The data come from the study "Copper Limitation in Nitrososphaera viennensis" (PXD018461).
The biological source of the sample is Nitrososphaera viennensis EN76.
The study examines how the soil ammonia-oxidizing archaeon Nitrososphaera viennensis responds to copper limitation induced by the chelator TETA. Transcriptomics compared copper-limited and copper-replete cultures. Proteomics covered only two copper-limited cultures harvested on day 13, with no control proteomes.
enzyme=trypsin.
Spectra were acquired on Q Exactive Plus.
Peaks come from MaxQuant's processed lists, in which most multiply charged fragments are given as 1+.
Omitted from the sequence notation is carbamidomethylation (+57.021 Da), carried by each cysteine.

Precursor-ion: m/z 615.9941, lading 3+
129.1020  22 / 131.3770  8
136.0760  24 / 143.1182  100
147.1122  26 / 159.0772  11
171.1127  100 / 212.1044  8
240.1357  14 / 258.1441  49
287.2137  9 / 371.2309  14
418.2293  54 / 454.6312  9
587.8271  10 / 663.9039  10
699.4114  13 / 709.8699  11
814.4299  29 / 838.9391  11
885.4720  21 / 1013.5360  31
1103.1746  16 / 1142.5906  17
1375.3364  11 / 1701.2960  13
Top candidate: VASAVLYEQADGRPLEK
Chance of being right: 99%
Alternatives: none found
Formula: C81H132N22O27; Calculated mass: 1844.9632 Da; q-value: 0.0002
Fragment ions: y1 = 147.1122, y6 = 699.4114, y7 = 814.4299, y8 = 885.4720, y9 = 1013.5360, y10 = 1142.5906, y12++ = 709.8699, b2 = 171.1127, b3 = 258.1441, y1-H2O = 129.1020, y3-H2O = 371.2309, b3-H2O = 240.1357, a2 = 143.1182, internal AS = 159.0772, Imm-Y = 136.0760